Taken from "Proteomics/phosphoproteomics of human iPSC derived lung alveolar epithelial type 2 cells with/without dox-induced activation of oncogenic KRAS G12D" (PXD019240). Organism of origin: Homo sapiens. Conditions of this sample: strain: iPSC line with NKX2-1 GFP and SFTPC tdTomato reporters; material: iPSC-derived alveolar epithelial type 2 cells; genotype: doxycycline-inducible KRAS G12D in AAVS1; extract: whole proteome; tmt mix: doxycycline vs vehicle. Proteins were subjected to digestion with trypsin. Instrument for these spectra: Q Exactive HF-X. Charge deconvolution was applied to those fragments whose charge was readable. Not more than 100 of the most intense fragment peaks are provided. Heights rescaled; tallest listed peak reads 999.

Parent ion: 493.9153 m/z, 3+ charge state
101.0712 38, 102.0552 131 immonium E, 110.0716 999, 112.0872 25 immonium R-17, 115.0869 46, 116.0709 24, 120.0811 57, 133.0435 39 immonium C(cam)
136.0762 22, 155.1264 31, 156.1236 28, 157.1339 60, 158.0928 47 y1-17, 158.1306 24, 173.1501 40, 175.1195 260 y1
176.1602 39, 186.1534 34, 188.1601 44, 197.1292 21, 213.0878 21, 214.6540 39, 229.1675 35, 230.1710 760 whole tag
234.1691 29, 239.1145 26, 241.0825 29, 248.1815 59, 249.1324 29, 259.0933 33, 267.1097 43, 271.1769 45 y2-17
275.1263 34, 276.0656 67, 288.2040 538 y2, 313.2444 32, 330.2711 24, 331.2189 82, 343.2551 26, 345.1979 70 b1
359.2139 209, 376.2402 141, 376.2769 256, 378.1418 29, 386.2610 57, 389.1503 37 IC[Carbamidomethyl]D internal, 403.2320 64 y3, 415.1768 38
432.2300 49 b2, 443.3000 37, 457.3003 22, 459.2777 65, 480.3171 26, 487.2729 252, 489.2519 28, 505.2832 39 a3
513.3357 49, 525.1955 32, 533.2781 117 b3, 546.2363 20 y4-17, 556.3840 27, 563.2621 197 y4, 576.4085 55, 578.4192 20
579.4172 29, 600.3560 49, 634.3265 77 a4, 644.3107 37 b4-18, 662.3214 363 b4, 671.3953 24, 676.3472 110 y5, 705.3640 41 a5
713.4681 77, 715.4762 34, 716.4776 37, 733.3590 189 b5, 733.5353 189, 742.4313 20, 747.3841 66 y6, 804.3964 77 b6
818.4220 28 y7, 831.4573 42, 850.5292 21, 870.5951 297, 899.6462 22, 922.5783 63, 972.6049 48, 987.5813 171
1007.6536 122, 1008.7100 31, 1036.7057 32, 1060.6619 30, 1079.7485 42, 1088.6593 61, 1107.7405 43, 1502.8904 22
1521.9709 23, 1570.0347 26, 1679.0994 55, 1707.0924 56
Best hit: [TMT6plex]-DSTEAAIC[Carbamidomethyl]DIR, probability 0.99
PTMs: a TMT 6/10/11-plex tag on the N-terminus and carbamidomethylation on C8
Elemental formula: C57[13C]4H103N16[15N]O23S
Error: +0.2 ppm
Explained intensity: 40%
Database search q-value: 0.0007
From protein: Multivesicular body subunit 12B (MVB12B, Q9H7P6)
Location: 154-164
Species: Homo sapiens
Order not fixed by the main ion series: none